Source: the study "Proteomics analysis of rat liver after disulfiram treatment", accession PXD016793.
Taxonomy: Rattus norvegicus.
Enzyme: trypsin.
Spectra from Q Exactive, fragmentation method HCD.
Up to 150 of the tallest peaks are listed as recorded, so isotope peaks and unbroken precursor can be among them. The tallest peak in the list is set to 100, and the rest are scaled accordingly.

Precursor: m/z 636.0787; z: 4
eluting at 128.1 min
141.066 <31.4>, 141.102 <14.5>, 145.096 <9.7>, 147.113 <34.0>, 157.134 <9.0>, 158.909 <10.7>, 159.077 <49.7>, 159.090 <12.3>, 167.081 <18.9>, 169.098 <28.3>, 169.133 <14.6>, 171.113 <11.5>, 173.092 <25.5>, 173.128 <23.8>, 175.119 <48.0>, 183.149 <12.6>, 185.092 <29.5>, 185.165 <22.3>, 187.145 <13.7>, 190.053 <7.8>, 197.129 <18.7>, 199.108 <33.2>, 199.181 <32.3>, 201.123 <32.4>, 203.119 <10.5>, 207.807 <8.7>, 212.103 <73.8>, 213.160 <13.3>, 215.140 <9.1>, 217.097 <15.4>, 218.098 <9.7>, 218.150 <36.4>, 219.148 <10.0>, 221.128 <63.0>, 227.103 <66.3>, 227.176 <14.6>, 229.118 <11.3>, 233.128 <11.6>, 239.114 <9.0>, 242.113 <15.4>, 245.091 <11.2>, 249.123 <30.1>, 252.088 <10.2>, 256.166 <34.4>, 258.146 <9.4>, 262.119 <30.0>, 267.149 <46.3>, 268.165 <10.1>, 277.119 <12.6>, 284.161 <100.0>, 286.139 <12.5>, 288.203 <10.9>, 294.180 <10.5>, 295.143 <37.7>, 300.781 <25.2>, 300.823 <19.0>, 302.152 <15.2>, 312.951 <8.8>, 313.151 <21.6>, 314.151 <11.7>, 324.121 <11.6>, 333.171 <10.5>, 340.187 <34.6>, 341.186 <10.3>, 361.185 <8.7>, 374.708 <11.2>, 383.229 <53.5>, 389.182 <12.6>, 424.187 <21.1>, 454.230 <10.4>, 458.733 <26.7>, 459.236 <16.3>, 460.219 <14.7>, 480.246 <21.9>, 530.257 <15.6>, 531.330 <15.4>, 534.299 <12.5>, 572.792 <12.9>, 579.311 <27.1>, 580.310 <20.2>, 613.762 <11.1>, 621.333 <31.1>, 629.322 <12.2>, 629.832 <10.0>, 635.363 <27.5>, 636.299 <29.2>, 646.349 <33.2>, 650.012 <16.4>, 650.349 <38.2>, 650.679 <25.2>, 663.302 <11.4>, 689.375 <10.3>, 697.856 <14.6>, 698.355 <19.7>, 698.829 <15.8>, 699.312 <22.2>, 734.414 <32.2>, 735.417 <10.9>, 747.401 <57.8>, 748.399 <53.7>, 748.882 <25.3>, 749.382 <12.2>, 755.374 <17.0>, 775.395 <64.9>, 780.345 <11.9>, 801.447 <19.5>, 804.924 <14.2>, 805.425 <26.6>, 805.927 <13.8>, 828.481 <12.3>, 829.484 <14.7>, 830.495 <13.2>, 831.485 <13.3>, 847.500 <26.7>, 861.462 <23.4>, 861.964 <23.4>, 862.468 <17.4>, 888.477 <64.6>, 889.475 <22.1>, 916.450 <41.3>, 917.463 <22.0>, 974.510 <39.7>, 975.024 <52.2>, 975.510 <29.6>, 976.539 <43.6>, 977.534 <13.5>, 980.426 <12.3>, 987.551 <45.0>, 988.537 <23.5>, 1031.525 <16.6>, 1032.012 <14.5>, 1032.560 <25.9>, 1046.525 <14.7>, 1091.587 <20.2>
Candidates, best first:
  GDLSGHFEHVM[Oxidation]VALITAPAVFDAK - confident
Elemental formula: C115H177N29O34S
Precursor error: +4.9 ppm
Explained intensity: 17%
Bonds covered: 13 of 23
Source protein: Annexin A3 (Anxa3, P14669)
Residues: 75-98
Species: Rattus norvegicus
Precursor neutral mass: 2540.286 Da
Stretches of unproven order: G1-L3, S4-H9, V10-M11, I15-A17
Assigned peaks: 147.113: y1 | 218.150: y2 | 333.171: y3 | 480.246: y4 | 579.311: y5 | 650.349: y6 | 747.401: y7 | 1032.560: y10 | 286.139: b3 | 980.426: b9 | 613.762: b11++ | 663.302: b12++ | 698.829: b13++ | 755.374: b14++ | 1031.525: b20++ | 775.395: b22+++ | 201.123: y2-NH3 | 258.146: a3 | 580.310: y5 isotope | 748.399: y7 isotope